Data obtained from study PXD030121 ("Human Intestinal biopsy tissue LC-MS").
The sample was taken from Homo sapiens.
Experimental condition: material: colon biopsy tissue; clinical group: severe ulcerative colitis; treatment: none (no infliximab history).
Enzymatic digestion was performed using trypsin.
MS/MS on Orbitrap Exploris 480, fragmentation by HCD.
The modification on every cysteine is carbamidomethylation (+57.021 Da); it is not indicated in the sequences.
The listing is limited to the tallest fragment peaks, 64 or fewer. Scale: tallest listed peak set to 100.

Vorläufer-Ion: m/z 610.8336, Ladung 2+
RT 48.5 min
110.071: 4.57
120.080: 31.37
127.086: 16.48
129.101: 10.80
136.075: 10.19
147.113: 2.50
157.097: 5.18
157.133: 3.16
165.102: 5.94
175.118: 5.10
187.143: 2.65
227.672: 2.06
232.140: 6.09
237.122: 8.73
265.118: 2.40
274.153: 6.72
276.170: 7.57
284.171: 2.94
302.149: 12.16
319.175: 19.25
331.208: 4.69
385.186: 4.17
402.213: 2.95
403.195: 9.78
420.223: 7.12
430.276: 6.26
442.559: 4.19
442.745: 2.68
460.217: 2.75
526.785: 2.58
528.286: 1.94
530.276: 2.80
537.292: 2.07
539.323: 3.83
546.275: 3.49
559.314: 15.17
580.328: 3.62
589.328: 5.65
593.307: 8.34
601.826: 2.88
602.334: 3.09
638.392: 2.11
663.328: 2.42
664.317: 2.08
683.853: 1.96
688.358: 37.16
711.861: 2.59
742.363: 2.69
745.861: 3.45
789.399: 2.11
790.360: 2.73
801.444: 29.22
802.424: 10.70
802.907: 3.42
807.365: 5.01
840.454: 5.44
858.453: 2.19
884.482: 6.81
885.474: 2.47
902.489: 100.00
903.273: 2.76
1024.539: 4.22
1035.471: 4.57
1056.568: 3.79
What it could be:
#1 FK[Carbamyl]TIEEVVGR	0.90
Chemical formula: C54H89N15O17 | Precursor mass error: -2.8 ppm | Matched intensity: 63% | Backbone bonds with an ion: 8 of 9 | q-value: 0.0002 | Organism: Homo sapiens | Observed mass: 1219.653 Da | Residues whose order the peaks leave open: F1-K2
Ions assigned: 902.489: y8 | 688.358: y6 | 120.080: immonium F | 801.444: y7 | 319.175: b2 | 559.314: y5 | 302.149: b2-NH3 | 129.101: int. VG-CO | 403.195: b3-NH3 | 420.223: b3 | 884.482: y8-H2O | 430.276: y4 | 232.140: y2 | 157.097: int. VG | 175.118: y1 | 331.208: y3 | 1056.568: y9-NH3 | 402.213: b3-H2O | 601.826: precursor-H2O²⁺ | 442.745: y8-H2O²⁺